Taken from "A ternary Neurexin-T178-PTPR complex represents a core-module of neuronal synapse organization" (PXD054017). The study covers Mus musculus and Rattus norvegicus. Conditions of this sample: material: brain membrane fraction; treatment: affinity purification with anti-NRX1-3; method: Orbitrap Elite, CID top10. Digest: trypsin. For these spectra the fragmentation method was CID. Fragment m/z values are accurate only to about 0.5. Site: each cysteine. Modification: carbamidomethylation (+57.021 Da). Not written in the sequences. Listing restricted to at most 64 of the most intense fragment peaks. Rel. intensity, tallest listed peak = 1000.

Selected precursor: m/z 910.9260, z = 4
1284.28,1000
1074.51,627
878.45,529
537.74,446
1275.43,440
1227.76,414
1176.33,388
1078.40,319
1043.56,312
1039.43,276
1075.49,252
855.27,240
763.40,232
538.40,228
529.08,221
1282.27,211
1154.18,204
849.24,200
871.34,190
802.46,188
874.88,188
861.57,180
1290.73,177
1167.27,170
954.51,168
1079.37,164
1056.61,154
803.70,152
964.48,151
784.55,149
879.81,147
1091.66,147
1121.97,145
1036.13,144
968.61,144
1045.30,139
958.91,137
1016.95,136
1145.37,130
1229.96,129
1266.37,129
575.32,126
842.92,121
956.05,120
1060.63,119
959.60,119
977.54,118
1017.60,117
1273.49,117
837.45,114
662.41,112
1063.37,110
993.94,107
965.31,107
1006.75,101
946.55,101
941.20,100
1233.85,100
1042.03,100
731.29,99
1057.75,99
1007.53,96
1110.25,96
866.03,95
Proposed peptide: TATMLCAASGNPDPEITWFKDFLPVDTSNNN(deam)GR [0.70]; TATMLCAASGNPDPEITWFKDFLPVDTSNN(deam)NGR [0.15]; TATMLCAASGNPDPEITWFKDFLPVDTSN(deam)NNGR [0.15]
Neutral mass: 3639.675 Da
Labelled peaks under the best match:
537.74,y10^2
575.32,y5
662.41,y6
763.40,y7
802.46,b8-18
866.03,b17^2
878.45,y8
956.05,y16^2
964.48,b10
965.31,b10 M+1
977.54,y9
1006.75,y17^2
1063.37,y18^2
1074.51,y10
1075.49,y10 M+1
1078.40,b11
1079.37,b11 M+1
1154.18,b21^2
1176.33,y20^2
1227.76,b22^2
1233.85,y21^2
1275.43,b23-18^2
1282.27,y22^2
1284.28,b23^2